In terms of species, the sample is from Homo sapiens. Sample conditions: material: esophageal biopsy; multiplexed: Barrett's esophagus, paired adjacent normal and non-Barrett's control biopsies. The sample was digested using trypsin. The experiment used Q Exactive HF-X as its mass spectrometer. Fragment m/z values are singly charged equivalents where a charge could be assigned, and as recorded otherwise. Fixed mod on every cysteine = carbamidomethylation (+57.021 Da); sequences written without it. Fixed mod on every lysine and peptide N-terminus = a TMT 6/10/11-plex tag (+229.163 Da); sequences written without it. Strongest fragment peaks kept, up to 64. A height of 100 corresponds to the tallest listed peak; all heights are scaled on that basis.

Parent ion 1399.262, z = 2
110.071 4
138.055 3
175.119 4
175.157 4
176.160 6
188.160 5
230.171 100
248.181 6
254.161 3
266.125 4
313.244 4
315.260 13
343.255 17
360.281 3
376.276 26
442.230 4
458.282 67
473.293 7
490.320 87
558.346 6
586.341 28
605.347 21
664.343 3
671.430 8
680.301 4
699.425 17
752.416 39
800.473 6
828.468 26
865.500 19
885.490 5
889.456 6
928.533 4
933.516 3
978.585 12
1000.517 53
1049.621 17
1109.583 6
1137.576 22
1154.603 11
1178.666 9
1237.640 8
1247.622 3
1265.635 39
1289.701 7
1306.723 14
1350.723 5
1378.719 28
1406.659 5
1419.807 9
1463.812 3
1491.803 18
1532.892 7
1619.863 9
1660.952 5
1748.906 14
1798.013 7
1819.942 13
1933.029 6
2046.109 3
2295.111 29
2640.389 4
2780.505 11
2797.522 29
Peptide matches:
  IDQLEGDHQLIQEALIFDNK	0.99
Formula: C119[13C]8H203N29[15N]2O39 | Backbone bonds with an ion: 19 of 19 | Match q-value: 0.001 | Species: Homo sapiens | Observed mass: 2796.509 Da
Assigned peaks:
110.071	imm. H
230.171	whole tag
266.125	int(HQ)
315.260	a1
343.255	b1
376.276	y1
442.230	int(IQEA)
458.282	b2
473.293	y2-NH3
490.320	y2
558.346	a3
586.341	b3
605.347	y3
671.430	a4
699.425	b4
752.416	y4
800.473	a5
828.468	b5
865.500	y5
885.490	b6
978.585	y6
1000.517	b7
1049.621	y7
1109.583	a8
1137.576	b8
1154.603	b18 2+
1178.666	y8
1237.640	a9
1247.622	b9-H2O
1265.635	b9
1289.701	y9-NH3
1306.723	y9
1350.723	a10
1378.719	b10
1419.807	y10
1463.812	a11
1491.803	b11
1532.892	y11
1619.863	b12
1660.952	y12
1748.906	b13
1798.013	y13
1819.942	b14
1933.029	b15
2046.109	b16
2797.522	precursor